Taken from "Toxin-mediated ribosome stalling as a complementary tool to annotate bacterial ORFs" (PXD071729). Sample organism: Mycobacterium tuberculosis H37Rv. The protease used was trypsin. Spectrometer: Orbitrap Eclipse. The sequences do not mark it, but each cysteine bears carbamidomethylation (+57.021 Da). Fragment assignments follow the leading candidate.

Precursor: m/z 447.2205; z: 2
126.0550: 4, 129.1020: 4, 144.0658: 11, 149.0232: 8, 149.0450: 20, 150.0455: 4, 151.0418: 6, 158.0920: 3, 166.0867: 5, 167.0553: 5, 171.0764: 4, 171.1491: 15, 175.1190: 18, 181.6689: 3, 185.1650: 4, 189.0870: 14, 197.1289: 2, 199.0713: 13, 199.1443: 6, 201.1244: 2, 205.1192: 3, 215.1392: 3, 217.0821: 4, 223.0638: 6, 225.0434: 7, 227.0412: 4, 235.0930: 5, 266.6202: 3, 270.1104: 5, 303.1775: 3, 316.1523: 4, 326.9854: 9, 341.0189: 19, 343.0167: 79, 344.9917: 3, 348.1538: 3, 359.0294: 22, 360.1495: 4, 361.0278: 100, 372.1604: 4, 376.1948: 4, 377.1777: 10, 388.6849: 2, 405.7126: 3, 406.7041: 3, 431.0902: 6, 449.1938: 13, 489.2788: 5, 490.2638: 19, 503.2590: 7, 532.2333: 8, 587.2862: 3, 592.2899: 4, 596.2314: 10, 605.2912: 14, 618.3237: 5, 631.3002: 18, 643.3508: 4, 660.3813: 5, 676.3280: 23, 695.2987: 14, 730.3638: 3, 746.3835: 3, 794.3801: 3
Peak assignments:
ion	m/z
y(1)-17	158.0920
a(2)	171.1491
y(1)	175.1190
b(2)	199.1443
y(6)-64^2	316.1523
y(6)^2	348.1538
y(4)	449.1938
y(5)-64	532.2333
y(5)	596.2314
y(6)-64	631.3002
y(6)	695.2987
y(7)-64	730.3638
y(7)	794.3801
Possible sequences:
1) VVVM[Oxidation]GCGR, 90%
Modifications: oxidation on M4; Calculated monoisotopic mass: 892.4259 Da; Explained intensity: 19%; Bond coverage: 5 of 7; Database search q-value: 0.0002; Taxon: Mycobacterium tuberculosis; Stretches of unproven order: G5-G7
Probably mixed in: DTADISDR (2+, m/z 446.70): b(2) 217.0821, y(3) 377.1777, y(4) 490.2638, y(5) 605.2912, y(6) 676.3280